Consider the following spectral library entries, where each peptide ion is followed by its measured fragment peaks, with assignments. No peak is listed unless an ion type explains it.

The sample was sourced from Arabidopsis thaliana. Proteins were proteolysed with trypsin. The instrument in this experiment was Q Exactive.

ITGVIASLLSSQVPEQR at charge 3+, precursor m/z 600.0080
157.061=0.02 [int. SS-H2O]  173.129=0.07 [int. SL-CO]  175.072=0.04 [int. SS]  175.119=0.08 [y1]  183.113=0.02 [int. SL-H2O]  187.144=0.10 [a2]  197.129=0.05 [b2-H2O]  201.123=0.08 [int. SL]  215.139=0.11 [b2]  216.098=0.05 [int. SQ]
227.102=0.03 [int. PE]  228.137=0.02 [int. QV]  254.150=0.08 [b3-H2O]  258.145=0.03 [int. TGV]  265.139=0.16 [y4++]  270.180=0.03 [int. GVI]  272.161=0.06 [b3]  303.178=0.16 [y2]  314.672=0.05 [y5++]  343.234=0.06 [a4]
355.159=0.03 [int. PEQ]  371.229=0.07 [b4]  432.222=0.09 [y3]  512.251=0.07 [y4-NH3]  529.272=1.00 [y4]  555.354=0.04 [b6]  624.369=0.12 [b7-H2O]  628.340=0.29 [y5]  642.386=0.10 [b7]  737.456=0.10 [b8-H2O]
755.464=0.10 [b8]  843.437=0.19 [y7]  850.526=0.03 [b9-H2O]  930.465=0.33 [y8]  1043.551=0.06 [y9]
Posterior probability: 99%

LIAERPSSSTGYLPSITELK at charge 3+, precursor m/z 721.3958
147.113=0.07 [y1]  199.180=0.30 [a2]  201.123=0.05 [int. SI]  215.140=0.04 [int. IT]  231.096=0.04 [int. TE]  260.196=0.10 [y2]  298.176=0.03 [int. LPS]  344.182=0.03 [int. ITE]  371.227=0.04 [y3-H2O]  394.231=0.21 [y7++]
490.288=0.07 [y4]  528.267=0.08 [int. PSITE]  550.293=0.06 [b11++]  603.367=0.06 [y5]  631.829=0.04 [b12++]  690.405=0.10 [y6]  769.442=0.04 [y7-H2O]  787.456=1.00 [y7]  854.476=0.03 [b8]  900.539=0.12 [y8]
968.504=0.62 [y18++]  1042.551=0.05 [b10]  1099.576=0.32 [b11]  1120.630=0.06 [y10]  1234.643=0.13 [a12]  1262.635=0.40 [b12]  1347.733=0.08 [a13]  1375.720=0.13 [b13]
Posterior probability: 99%